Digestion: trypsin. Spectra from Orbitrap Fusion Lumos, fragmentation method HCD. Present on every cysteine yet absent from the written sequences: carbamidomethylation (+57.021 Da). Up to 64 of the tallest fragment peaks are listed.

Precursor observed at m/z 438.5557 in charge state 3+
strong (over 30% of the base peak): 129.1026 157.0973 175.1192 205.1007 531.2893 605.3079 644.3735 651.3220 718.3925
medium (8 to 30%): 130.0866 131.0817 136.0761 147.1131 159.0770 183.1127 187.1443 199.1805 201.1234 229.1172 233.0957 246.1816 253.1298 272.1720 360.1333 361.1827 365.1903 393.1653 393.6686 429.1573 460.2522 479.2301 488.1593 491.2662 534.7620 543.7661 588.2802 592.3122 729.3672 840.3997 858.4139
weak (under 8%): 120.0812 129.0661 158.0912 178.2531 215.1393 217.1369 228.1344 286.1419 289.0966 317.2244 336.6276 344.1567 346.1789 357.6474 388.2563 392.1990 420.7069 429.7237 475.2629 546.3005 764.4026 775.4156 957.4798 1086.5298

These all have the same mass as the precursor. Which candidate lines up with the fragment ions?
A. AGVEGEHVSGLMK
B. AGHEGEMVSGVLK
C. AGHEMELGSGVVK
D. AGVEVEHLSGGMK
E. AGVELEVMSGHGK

D: AGVEVEHLSGGMK. Matching the b and y ions to the spectrum gives 6 for A, 3 for B, 4 for C, 12 for D and 6 for E.

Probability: 99%
Peak annotations:
  129.0661 b2+
  129.1026 y1-H2O+
  130.0866 y1-NH3+
  147.1131 y1+
  228.1344 b3+
  365.1903 y7++
  392.1990 y4+
  420.7069 y8-H2O++
  479.2301 y5+
  534.7620 y10-H2O++
  543.7661 y10++
  592.3122 y6+
  729.3672 y7+
  840.3997 y8-H2O+
  858.4139 y8+
  957.4798 y9+
  1086.5298 y10+